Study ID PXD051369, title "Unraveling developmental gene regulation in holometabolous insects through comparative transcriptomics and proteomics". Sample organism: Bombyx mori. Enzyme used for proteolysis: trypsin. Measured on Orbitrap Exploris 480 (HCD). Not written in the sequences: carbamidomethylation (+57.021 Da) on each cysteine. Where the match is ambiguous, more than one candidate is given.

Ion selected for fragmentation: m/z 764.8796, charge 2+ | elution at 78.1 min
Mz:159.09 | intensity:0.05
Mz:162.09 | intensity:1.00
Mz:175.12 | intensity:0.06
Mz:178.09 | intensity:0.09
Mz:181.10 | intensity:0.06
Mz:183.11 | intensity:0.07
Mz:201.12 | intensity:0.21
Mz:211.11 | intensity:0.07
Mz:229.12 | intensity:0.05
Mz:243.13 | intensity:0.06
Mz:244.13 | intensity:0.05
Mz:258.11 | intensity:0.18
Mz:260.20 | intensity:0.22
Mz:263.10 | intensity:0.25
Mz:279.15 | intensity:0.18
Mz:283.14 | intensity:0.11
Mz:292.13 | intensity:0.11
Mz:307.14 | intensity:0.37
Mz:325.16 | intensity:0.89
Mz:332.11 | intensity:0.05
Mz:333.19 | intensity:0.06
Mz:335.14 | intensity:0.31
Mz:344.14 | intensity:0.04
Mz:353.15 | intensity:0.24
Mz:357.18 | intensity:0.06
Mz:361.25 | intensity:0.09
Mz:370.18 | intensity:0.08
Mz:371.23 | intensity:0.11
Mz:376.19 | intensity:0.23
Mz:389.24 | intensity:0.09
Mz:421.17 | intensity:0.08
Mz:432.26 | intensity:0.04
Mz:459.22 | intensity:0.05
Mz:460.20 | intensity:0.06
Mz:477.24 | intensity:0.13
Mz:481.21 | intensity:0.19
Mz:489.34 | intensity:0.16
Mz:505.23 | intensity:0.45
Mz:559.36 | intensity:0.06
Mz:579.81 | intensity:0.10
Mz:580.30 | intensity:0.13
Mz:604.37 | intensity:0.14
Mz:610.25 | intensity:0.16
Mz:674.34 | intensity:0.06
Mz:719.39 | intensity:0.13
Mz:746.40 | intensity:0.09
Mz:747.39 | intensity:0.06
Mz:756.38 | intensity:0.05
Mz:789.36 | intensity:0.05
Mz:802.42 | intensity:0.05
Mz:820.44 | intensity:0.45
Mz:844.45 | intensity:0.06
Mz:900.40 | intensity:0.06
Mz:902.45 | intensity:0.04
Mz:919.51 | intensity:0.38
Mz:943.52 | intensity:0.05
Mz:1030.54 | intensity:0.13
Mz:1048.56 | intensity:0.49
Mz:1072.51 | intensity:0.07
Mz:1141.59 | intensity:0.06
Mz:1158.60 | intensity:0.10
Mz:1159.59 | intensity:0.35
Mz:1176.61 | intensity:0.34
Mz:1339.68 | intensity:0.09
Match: (ac)-FYQEVTDDKTLK (prob. 85%) or something unlisted (prob. 15%)
Intensity explained: 69%
Neutral mass: 1527.745 Da
Residues the ladder does not order: L11-K12
Peak labels:
Mz:159.09 | intensity:0.05 | ion:none
Mz:162.09 | intensity:1.00 | ion:a1
Mz:175.12 | intensity:0.06 | ion:none
Mz:178.09 | intensity:0.09 | ion:none
Mz:181.10 | intensity:0.06 | ion:none
Mz:183.11 | intensity:0.07 | ion:int(VT-18)
Mz:201.12 | intensity:0.21 | ion:int(VT)
Mz:211.11 | intensity:0.07 | ion:int(EV-18)
Mz:229.12 | intensity:0.05 | ion:int(EV)
Mz:243.13 | intensity:0.06 | ion:none
Mz:244.13 | intensity:0.05 | ion:int(DK)
Mz:258.11 | intensity:0.18 | ion:int(QE)
Mz:260.20 | intensity:0.22 | ion:y2
Mz:263.10 | intensity:0.25 | ion:none
Mz:279.15 | intensity:0.18 | ion:none
Mz:283.14 | intensity:0.11 | ion:none
Mz:292.13 | intensity:0.11 | ion:int(YQ)
Mz:307.14 | intensity:0.37 | ion:none
Mz:325.16 | intensity:0.89 | ion:a2
Mz:332.11 | intensity:0.05 | ion:int(TDD)
Mz:333.19 | intensity:0.06 | ion:none
Mz:335.14 | intensity:0.31 | ion:b2-18
Mz:344.14 | intensity:0.04 | ion:none
Mz:353.15 | intensity:0.24 | ion:b2
Mz:357.18 | intensity:0.06 | ion:int(QEV)
Mz:361.25 | intensity:0.09 | ion:y3
Mz:370.18 | intensity:0.08 | ion:none
Mz:371.23 | intensity:0.11 | ion:none
Mz:376.19 | intensity:0.23 | ion:none
Mz:389.24 | intensity:0.09 | ion:none
Mz:421.17 | intensity:0.08 | ion:int(YQE)
Mz:432.26 | intensity:0.04 | ion:none
Mz:459.22 | intensity:0.05 | ion:none
Mz:460.20 | intensity:0.06 | ion:int(TDDK)
Mz:477.24 | intensity:0.13 | ion:none
Mz:481.21 | intensity:0.19 | ion:b3
Mz:489.34 | intensity:0.16 | ion:y4
Mz:505.23 | intensity:0.45 | ion:none
Mz:559.36 | intensity:0.06 | ion:none
Mz:579.81 | intensity:0.10 | ion:y10-18^2+
Mz:580.30 | intensity:0.13 | ion:y10-17^2+
Mz:604.37 | intensity:0.14 | ion:y5
Mz:610.25 | intensity:0.16 | ion:b4
Mz:674.34 | intensity:0.06 | ion:none
Mz:719.39 | intensity:0.13 | ion:y6
Mz:746.40 | intensity:0.09 | ion:none
Mz:747.39 | intensity:0.06 | ion:none
Mz:756.38 | intensity:0.05 | ion:none
Mz:789.36 | intensity:0.05 | ion:none
Mz:802.42 | intensity:0.05 | ion:y7-18
Mz:820.44 | intensity:0.45 | ion:y7
Mz:844.45 | intensity:0.06 | ion:none
Mz:900.40 | intensity:0.06 | ion:none
Mz:902.45 | intensity:0.04 | ion:none
Mz:919.51 | intensity:0.38 | ion:y8
Mz:943.52 | intensity:0.05 | ion:none
Mz:1030.54 | intensity:0.13 | ion:y9-18
Mz:1048.56 | intensity:0.49 | ion:y9
Mz:1072.51 | intensity:0.07 | ion:none
Mz:1141.59 | intensity:0.06 | ion:none
Mz:1158.60 | intensity:0.10 | ion:y10-18
Mz:1159.59 | intensity:0.35 | ion:y10-17
Mz:1176.61 | intensity:0.34 | ion:y10
Mz:1339.68 | intensity:0.09 | ion:y11